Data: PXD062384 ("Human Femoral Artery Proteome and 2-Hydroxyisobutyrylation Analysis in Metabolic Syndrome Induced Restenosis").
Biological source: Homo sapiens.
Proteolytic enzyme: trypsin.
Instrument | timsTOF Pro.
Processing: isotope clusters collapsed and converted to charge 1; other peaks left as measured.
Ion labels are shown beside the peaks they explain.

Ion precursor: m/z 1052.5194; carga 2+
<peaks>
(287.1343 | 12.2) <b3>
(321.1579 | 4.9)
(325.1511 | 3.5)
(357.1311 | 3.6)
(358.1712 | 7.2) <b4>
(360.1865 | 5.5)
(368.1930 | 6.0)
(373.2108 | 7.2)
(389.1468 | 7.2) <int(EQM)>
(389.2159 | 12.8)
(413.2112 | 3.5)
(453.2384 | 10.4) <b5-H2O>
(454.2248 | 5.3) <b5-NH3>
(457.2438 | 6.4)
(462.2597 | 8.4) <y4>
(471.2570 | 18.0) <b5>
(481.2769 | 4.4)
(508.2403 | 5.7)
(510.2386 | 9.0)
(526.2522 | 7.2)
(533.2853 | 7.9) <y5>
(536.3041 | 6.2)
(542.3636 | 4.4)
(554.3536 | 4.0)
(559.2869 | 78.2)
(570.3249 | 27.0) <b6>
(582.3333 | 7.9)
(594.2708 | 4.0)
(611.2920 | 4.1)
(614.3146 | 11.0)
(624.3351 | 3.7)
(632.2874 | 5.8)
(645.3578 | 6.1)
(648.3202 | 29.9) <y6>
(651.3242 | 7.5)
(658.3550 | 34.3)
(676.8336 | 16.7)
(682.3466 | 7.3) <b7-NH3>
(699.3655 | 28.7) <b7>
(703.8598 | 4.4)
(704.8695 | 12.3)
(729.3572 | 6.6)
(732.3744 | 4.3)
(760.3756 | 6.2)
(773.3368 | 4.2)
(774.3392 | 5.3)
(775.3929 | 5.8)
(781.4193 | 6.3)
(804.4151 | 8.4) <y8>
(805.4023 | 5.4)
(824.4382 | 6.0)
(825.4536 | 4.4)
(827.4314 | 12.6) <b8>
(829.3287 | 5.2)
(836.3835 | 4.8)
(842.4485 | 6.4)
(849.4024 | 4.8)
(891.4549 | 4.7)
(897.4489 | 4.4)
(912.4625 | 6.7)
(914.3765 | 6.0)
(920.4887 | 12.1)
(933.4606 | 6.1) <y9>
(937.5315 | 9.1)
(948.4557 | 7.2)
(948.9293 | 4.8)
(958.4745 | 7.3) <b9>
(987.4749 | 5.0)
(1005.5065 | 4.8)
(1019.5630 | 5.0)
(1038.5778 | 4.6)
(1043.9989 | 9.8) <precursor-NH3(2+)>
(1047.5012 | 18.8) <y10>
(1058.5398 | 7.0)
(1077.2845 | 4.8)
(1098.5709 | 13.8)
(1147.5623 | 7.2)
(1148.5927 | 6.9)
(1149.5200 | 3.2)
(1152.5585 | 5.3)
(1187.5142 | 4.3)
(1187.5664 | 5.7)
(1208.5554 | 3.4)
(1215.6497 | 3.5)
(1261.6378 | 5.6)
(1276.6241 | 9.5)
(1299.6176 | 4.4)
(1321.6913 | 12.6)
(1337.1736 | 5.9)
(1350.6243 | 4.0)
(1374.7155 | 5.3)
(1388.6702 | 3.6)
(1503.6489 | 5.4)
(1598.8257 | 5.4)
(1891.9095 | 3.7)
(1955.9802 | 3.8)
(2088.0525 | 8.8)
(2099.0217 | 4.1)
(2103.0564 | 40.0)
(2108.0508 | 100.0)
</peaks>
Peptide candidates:
1. SAQALVEQMVNEGVN[Deamidated]ADSIK | 70%
2. something else | 30%